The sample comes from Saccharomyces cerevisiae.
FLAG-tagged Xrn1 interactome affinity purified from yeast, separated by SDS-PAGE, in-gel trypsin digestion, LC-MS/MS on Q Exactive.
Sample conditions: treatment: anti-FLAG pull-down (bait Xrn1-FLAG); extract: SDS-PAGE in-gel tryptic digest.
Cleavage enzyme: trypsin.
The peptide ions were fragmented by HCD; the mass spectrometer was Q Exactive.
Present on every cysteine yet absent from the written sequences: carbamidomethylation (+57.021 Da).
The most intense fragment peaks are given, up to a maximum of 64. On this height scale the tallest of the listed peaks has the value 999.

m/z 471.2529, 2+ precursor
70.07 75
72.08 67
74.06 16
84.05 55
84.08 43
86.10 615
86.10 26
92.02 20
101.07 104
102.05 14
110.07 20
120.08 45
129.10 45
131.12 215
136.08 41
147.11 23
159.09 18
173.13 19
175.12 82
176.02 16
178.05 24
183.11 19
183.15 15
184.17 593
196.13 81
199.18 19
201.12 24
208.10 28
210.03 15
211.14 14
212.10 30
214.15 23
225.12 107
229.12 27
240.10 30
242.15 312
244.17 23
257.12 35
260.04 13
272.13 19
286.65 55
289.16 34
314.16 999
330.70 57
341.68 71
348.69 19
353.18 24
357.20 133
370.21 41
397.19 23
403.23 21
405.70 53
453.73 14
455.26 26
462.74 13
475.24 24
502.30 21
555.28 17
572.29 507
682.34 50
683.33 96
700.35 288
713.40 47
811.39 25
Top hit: LQQPWNR (0.99)
Molecular formula: C42H64N14O11 | Theoretical neutral mass: 940.4879 Da | Explained intensity: 45% | Bonds covered: 5 of 6 | Protein's organism: Saccharomyces cerevisiae
Labelled peaks: 86.10 imm L/I, 572.29 y4, 242.15 b2, 700.35 y5, 225.12 b2-NH3, 101.07 imm Q, 683.33 y5-NH3, 175.12 y1, 70.07 imm P, 286.65 y4++, 84.05 imm Q-NH3, 370.21 b3, 257.12 int. QQ, 289.16 y2, 811.39 y6-NH3, 475.24 y3, 353.18 b3-NH3, 214.15 a2, 272.13 y2-NH3, 159.09 imm W, 462.74 prec-NH3++